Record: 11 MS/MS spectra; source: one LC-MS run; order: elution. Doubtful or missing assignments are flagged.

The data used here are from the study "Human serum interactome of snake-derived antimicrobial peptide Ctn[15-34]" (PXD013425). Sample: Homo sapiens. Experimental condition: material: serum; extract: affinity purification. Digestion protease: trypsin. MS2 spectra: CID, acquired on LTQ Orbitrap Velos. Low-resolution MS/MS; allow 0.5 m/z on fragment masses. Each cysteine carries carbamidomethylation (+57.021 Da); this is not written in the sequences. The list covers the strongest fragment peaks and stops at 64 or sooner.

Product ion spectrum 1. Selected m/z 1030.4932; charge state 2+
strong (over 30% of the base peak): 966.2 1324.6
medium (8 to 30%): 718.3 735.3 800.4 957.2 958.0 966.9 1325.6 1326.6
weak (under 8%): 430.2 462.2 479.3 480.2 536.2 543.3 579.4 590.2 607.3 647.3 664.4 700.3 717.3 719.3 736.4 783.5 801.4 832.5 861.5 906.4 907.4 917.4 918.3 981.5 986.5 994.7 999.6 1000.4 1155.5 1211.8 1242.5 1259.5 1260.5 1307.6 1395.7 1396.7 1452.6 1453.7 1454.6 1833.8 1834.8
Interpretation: M(+15.99)AGSGGLGGGAGGGQGAGAGQGAALR via the M+1 peak (60%); TAVSM(+15.99)SAHPTWGPGSGRSTR via the M+1 peak (10%); other (30%)
The evidence is split between these peptides.
Marked peaks, assuming the first:
mz,ion
430.2,y(4)+
590.2,b(7)+
647.3,b(8)+
735.3,y(19)++
800.4,y(9)+
801.4,y(9)+ isotope
832.5,b(11)+
861.5,a(12)+
1259.5,b(17)+
1260.5,b(17)+ isotope
1452.6,y(19)-NH3+
1453.7,y(19)-NH3+ isotope

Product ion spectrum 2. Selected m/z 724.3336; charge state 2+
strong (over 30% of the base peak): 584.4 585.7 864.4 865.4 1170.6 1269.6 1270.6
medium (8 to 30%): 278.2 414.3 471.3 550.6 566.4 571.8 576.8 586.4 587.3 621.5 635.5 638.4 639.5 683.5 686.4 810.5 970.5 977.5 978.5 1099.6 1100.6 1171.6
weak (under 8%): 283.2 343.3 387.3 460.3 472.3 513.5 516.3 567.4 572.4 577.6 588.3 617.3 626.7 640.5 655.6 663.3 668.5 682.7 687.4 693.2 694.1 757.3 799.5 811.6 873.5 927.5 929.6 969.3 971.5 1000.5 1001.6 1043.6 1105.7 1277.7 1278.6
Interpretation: AVGDKLPECEAVC (99%)
Chemical formula: C59H98N16O22S2; Monoisotopic mass: 1446.6483 Da; Order not fixed by the main ion series: A1-V2, G3-D4, P7-E8
Marked peaks:
mz,ion
278.2,y(2)+
343.3,b(4)+
460.3,y(4)-H2O+
471.3,b(5)+
472.3,b(5)+ isotope
550.6,b(10)++
566.4,b(6)-H2O+
584.4,b(6)+
635.5,b(12)++
638.4,y(5)+
639.5,y(11)++
810.5,b(8)+
811.6,b(8)+ isotope
864.4,y(7)+
865.4,y(7)+ isotope
970.5,b(9)+
971.5,b(9)+ isotope
977.5,y(8)+
978.5,y(8)+ isotope
1099.6,b(10)+
1100.6,b(10)+ isotope
1105.7,y(9)+
1170.6,b(11)+
1171.6,b(11)+ isotope
1269.6,b(12)+
1270.6,b(12)+ isotope
1277.7,y(11)+
1278.6,y(11)+ isotope

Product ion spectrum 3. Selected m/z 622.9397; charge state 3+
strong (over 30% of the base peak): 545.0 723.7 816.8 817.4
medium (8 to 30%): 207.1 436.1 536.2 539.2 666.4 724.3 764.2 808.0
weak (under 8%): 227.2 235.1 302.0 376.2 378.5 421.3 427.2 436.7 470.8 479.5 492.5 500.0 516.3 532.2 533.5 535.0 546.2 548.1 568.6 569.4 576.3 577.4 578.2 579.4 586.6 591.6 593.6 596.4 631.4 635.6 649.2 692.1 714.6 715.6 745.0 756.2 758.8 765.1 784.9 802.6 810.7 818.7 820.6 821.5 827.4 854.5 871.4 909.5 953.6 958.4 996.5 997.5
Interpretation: AYWDIM(+15.99)ISN(+0.98)HQN(+0.98)SNR (65%); AYWDIM(+15.99)ISN(+0.98)HQ(+0.98)NSNR (20%); AYWDIM(+15.99)ISN(+0.98)HQNSN(+0.98)R (5%)
The peaks do not settle the modification site.
Marked peaks, assuming the first:
mz,ion
207.1,a(2)+
235.1,b(2)+
376.2,y(3)+
421.3,b(3)+
436.1,y(7)++
536.2,b(4)+ or y(9)++
545.0,y(13)+++
649.2,b(5)+
666.4,y(11)++
723.7,y(12)++
808.0,y(13)-H2O++
816.8,y(13)++
871.4,y(7)+
909.5,b(7)+
958.4,y(8)+
996.5,b(8)+
997.5,b(8)+ isotope

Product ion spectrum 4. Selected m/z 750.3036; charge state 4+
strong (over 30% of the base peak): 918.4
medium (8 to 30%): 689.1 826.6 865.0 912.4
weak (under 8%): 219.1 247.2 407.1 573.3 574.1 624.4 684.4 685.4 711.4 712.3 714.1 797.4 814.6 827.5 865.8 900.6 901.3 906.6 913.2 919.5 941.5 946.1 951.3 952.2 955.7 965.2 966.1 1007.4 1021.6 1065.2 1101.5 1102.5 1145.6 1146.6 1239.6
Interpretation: FVCN(+0.98)SGYKIEGDEEMHCSDDGFWSK (55%); other (45%)
Marked peaks:
mz,ion
624.4,y(5)+
814.6,y(13)++
826.6,y(21)+++
865.0,y(22)+++
900.6,y(15)++
912.4,y(23)-H2O+++ or y(23)-NH3+++
918.4,y(23)+++
965.2,y(16)++

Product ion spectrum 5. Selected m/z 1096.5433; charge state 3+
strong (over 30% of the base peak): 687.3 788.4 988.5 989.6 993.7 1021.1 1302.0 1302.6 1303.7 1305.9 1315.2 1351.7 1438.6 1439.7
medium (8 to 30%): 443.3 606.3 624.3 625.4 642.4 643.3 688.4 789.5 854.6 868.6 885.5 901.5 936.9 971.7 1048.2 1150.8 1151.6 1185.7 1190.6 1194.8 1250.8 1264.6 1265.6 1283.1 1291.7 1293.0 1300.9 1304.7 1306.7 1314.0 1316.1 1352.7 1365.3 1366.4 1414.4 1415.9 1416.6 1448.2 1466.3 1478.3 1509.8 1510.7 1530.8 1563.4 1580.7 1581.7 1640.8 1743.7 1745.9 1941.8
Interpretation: AGVETTTPSKQSN(+0.98)NKYAASSYLSLTPEQWK (70%); AGVETTTPSKQSNN(+0.98)KYAASSYLSLTPEQWK (15%); AGVETTTPSKQ(+0.98)SNNKYAASSYLSLTPEQWK (5%)
The peaks do not settle the modification site.
Marked peaks, assuming the first:
mz,ion
443.3,y(3)-H2O+
642.4,b(7)-H2O+
687.3,y(5)+
688.4,y(5)+ isotope
788.4,y(6)+
789.5,y(6)+ isotope
854.6,b(16)++
901.5,y(7)+
936.9,y(16)++
988.5,y(8)+
989.6,y(8)+ isotope
993.7,y(17)++
1021.1,y(27)+++
1150.8,b(22)++
1250.8,b(24)++
1264.6,y(10)+
1300.9,b(25)++
1302.6,b(13)+
1303.7,b(13)+ isotope
1351.7,y(11)+
1352.7,y(11)+ isotope
1365.3,y(24)++
1414.4,b(27)++
1415.9,y(25)++
1416.6,b(14)+
1438.6,y(12)+
1439.7,y(12)+ isotope
1466.3,y(26)++
1478.3,b(28)++
1509.8,y(13)+
1510.7,y(13)+ isotope
1530.8,y(27)++
1580.7,y(14)+
1581.7,y(14)+ isotope
1743.7,y(15)+

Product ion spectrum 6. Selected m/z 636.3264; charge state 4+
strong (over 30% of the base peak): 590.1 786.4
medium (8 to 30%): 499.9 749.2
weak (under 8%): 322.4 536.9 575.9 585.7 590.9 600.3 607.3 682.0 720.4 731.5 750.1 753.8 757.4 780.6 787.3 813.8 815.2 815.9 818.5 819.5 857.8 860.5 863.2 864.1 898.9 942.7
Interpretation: no confident match

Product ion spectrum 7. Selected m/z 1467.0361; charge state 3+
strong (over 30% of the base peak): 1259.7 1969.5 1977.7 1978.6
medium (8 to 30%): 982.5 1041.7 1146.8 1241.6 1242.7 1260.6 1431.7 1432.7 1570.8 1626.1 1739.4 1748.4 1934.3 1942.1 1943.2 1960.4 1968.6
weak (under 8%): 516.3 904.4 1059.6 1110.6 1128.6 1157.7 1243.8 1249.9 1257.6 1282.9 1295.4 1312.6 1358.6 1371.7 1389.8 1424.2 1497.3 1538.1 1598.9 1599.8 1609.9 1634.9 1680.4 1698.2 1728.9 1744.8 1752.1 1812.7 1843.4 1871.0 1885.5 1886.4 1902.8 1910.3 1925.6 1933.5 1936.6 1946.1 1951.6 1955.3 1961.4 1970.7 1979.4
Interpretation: EKESQDKTLSLPELEQQQEQQQEQQQEQVQM(+15.99)LAPLES via the M+1 peak (70%); other (30%)
Marked peaks:
mz,ion
516.3,y(5)+
904.4,y(8)+
1041.7,b(9)-H2O+
1059.6,b(9)+
1128.6,b(10)-H2O+
1146.8,b(10)+
1241.6,b(11)-H2O+
1242.7,b(11)-H2O+ isotope
1259.7,b(11)+
1371.7,y(12)-NH3+
1431.7,b(36)+++
1432.7,b(24)-H2O++
1570.8,a(14)+
1598.9,b(14)+
1599.8,b(14)+ isotope
1885.5,b(31)++
1942.1,b(32)++
1968.6,b(33)-H2O++
1977.7,b(33)++

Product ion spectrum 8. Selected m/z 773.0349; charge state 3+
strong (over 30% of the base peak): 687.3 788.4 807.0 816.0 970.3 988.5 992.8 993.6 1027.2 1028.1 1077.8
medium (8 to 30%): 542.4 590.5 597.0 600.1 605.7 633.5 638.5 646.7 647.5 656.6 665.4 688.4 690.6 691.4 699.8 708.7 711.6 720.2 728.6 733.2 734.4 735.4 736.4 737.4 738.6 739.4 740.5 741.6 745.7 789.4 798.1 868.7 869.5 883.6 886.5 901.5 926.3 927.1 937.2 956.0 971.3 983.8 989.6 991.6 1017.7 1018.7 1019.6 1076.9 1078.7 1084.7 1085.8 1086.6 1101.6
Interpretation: QSN(+0.98)N(+0.98)KYAASSYLSLTPEQWK (35%); Q(+0.98)SN(+0.98)NKYAASSYLSLTPEQWK (30%); Q(+0.98)SNN(+0.98)KYAASSYLSLTPEQWK (15%)
The peaks do not settle the modification site.
Marked peaks, assuming the first:
mz,ion
665.4,b(12)++
687.3,y(5)+
688.4,y(5)+ isotope
737.4,b(6)+
788.4,y(6)+
789.4,y(6)+ isotope
807.0,b(15)-H2O++
816.0,b(15)++
901.5,y(7)+
988.5,y(8)+
989.6,y(8)+ isotope
992.8,b(18)++
1101.6,y(9)+

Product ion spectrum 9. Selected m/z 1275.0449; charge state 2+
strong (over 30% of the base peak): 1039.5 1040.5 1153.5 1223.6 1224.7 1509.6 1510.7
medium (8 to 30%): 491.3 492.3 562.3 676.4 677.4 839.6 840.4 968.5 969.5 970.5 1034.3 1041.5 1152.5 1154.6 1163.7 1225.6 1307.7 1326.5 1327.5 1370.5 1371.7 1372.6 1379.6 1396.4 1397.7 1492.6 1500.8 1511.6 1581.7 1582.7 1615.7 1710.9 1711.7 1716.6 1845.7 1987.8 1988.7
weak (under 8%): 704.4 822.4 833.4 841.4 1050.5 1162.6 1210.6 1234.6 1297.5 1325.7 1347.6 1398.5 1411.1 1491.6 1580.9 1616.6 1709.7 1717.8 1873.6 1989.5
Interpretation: VYDYYETDEFAIAEYN(+0.98)APCSK (90%)
Chemical formula: C115H157N23O41S; Monoisotopic mass: 2548.0628 Da; Order not fixed by the main ion series: V1-Y5, P18-K21
Marked peaks:
mz,ion
491.3,y(4)+
492.3,y(4)+ isotope
562.3,y(5)+
676.4,a(5)+
677.4,y(6)+
704.4,b(5)+
822.4,y(7)-H2O+
833.4,b(6)+
840.4,y(7)+
841.4,y(7)+ isotope
969.5,y(8)+
970.5,y(8)+ isotope
1040.5,y(9)+
1041.5,y(9)+ isotope
1153.5,y(10)+
1154.6,y(10)+ isotope
1224.7,y(11)+
1225.6,y(11)+ isotope
1307.7,b(10)-H2O+
1325.7,b(10)+
1371.7,y(12)+
1372.6,y(12)+ isotope
1491.6,b(12)-H2O+
1500.8,y(13)+
1509.6,b(12)+
1580.9,b(13)+
1615.7,y(14)+
1616.6,y(14)+ isotope
1709.7,b(14)+
1845.7,y(16)+
1987.8,b(16)+
1988.7,b(16)+ isotope

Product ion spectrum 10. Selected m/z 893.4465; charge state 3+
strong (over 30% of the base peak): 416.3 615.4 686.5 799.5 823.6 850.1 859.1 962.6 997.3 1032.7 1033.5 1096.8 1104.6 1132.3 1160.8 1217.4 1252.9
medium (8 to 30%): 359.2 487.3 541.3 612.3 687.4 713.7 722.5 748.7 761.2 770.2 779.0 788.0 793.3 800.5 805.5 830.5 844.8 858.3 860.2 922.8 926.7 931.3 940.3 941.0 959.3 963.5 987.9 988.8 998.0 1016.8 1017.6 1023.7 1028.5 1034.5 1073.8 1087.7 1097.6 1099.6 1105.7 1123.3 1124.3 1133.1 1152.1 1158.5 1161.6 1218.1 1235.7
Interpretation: GGTLSMPKDEAAN(+0.98)GLMAAYLAQAGLAR (90%)
Chemical formula: C114H188N32O38S2; Monoisotopic mass: 2677.3204 Da; Order not fixed by the main ion series: G1-A12, N13-L15
Marked peaks:
mz,ion
359.2,y(3)+
416.3,y(4)+
487.3,y(5)+
615.4,y(6)+
686.5,y(7)+
687.4,y(7)+ isotope
722.5,b(15)++
761.2,y(15)++
779.0,b(16)-H2O++
788.0,b(16)++
799.5,y(8)+
800.5,y(8)+ isotope
823.6,b(17)++
859.1,b(18)++
962.6,y(9)+
963.5,y(9)+ isotope
987.9,b(20)-H2O++
997.3,b(20)++
1023.7,b(21)-H2O++
1032.7,b(21)++
1033.5,y(10)+
1034.5,y(10)+ isotope
1096.8,b(22)++
1104.6,y(11)+
1105.7,y(11)+ isotope
1123.3,b(23)-H2O++ or y(22)-H2O++
1132.3,y(22)++ or b(23)++
1158.5,b(12)+
1160.8,b(24)++
1217.4,b(25)++
1235.7,y(12)+
1252.9,b(26)++

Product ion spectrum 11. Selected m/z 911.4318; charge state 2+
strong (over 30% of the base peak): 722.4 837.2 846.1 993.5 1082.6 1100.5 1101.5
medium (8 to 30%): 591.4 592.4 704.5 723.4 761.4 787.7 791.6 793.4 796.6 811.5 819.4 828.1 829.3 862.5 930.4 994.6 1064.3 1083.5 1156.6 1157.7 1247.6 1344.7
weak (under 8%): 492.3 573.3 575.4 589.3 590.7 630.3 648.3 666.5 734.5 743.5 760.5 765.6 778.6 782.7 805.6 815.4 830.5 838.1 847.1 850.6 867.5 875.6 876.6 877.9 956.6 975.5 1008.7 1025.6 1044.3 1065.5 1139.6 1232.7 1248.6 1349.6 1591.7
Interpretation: STAAM(+15.99)STYTGIFTDQVL (90%)
Chemical formula: C79H124N18O29S; Monoisotopic mass: 1820.8502 Da; Order not fixed by the main ion series: S1-M5, S6-T7, G10-I11, T13-Q15, V16-L17
Marked peaks:
mz,ion
575.4,y(5)+
648.3,b(7)-H2O+
722.4,y(6)+
723.4,y(6)+ isotope
875.6,y(8)-NH3+
930.4,b(9)+
975.5,y(9)-H2O+
993.5,y(9)+
994.6,y(9)+ isotope
1100.5,b(11)+
1101.5,b(11)+ isotope
1139.6,y(10)-NH3+
1156.6,y(10)+
1157.7,y(10)+ isotope
1247.6,b(12)+
1248.6,b(12)+ isotope
1344.7,y(12)+
1591.7,b(15)+